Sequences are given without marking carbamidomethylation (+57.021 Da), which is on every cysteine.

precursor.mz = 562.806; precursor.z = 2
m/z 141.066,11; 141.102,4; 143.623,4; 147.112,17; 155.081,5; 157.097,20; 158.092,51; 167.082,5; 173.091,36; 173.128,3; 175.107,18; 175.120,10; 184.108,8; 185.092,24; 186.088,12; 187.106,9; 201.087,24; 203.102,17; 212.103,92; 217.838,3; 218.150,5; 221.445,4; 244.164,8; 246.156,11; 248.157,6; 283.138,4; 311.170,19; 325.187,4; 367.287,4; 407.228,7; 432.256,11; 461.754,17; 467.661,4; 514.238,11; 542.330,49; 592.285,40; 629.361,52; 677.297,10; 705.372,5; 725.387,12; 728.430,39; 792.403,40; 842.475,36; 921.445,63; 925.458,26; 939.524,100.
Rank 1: NAPNVSPNLAK, 0.99
Modified residues: none; Chemical formula: C48H81N15O16; Calculated monoisotopic mass: 1123.5986 Da; Intensity explained: 42%; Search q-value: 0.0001; From protein: Prolyl 4-hydroxylase subunit alpha-1 (dpy-18, Q10576); Position in protein: 543-553; Organism: Caenorhabditis elegans; Stretches of unproven order: N1-A2, P7-L9
Assigned peaks:
939.524  y9
629.361  y6
158.092  a2
542.330  y5
728.430  y7
842.475  y8
311.170  PNV internal
147.112  y1
461.754  y9-NH3++
186.088  b2
218.150  y2
283.138  b3
325.187  PNL internal

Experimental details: Source organism: Caenorhabditis elegans. Sample conditions: material: whole worm lysate, RNA bait pulldown; time: gravid adult; medium: NGM plates with E. coli HB101. Protease: trypsin. Mass spectrometer: Q Exactive. Note that fragments of known charge are reported as if singly charged.